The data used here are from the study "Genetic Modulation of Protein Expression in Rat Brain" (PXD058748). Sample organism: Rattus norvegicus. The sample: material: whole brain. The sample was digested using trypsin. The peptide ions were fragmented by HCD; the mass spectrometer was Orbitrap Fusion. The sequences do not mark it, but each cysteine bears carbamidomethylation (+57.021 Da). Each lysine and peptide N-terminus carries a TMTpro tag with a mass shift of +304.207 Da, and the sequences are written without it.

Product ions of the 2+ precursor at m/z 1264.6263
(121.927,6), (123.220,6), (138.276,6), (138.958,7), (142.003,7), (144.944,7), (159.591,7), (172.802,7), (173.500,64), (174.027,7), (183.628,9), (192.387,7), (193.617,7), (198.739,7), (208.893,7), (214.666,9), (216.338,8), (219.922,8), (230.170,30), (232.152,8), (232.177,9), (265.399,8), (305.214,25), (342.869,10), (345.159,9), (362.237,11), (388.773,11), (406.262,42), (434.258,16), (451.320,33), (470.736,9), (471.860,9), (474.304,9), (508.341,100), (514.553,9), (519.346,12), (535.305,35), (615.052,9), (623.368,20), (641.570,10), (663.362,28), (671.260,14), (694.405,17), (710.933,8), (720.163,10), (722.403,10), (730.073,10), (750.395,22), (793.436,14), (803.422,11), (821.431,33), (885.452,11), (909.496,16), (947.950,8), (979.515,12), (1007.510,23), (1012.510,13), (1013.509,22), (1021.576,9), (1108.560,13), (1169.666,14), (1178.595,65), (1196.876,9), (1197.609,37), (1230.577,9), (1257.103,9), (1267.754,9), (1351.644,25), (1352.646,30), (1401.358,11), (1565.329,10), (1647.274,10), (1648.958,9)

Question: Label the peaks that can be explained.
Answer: 451.320 -> y1 +K | 508.341 -> y2 +G | 406.262 -> b1 +T | 535.305 -> b2 +E | 663.362 -> b3 +Q | 750.395 -> b4 +S | 821.431 -> b5 +A | 1007.510 -> b6 +W | 1108.560 -> b7 +T | 1351.644 -> b9 +QD | 803.422 -> b5-H2O | 722.403 -> a4 | 793.436 -> a5 | 979.515 -> a6 | 305.214 -> whole tag | 1352.646 -> b9 13C

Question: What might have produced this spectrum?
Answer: TEQSAWTQDPGDTNANGK
ID confidence: 0.99

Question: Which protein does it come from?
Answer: Protein LYRIC (Mtdh, Q9Z1W6), residues 316 to 333.

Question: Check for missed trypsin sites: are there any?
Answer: Zero missed sites.

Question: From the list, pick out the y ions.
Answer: y1 and y2.